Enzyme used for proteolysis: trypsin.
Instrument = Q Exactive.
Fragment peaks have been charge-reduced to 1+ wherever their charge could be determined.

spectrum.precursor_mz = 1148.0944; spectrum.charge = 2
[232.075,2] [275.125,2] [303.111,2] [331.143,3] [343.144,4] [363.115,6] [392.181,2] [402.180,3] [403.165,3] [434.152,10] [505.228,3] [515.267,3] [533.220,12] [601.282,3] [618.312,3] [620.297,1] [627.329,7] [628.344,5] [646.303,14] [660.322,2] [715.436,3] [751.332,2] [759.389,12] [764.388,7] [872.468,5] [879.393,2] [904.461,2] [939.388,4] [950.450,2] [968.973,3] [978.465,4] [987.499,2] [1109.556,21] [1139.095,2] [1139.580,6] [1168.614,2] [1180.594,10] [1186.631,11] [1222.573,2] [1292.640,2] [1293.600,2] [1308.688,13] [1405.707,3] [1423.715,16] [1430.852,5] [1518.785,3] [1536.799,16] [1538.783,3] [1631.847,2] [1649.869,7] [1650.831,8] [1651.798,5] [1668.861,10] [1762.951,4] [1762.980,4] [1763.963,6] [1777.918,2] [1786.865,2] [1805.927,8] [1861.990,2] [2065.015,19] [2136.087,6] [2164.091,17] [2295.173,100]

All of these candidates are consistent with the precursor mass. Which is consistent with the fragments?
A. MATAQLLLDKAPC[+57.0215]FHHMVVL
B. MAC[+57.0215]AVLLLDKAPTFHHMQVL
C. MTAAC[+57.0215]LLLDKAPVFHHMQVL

B, namely MAC[+57.0215]AVLLLDKAPTFHHMQVL. How many b and y ions does each candidate match? 2 for A, 21 for B and 7 for C.

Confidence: almost certain, 99%
Peak identities:
2295.17  parent
1109.56  y9
2065.02  b18
2164.09  b19
1423.72  y12
1536.80  y13
646.30  b6
1308.69  y11
533.22  b5
759.39  b7
1186.63  b11
1668.86  b15
1180.59  y10
434.15  b4
1805.93  b16
764.39  y6
1649.87  y14
627.33  y5
2136.09  a19
363.12  b3
1139.58  parent-NH3^2
872.47  b8
1762.98  y15
505.23  a5
331.14  internal C[+57.0215]AV
1518.79  y13-H2O
1405.71  y12-H2O
618.31  a6
402.18  internal AC[+57.0215]AV
1777.92  a16
751.33  internal PTFHHM
232.08  internal AC[+57.0215]
987.50  b9
1139.10  parent-H2O^2
275.13  internal HH
1168.61  b11-H2O
303.11  internal AC[+57.0215]A
620.30  internal PTFHH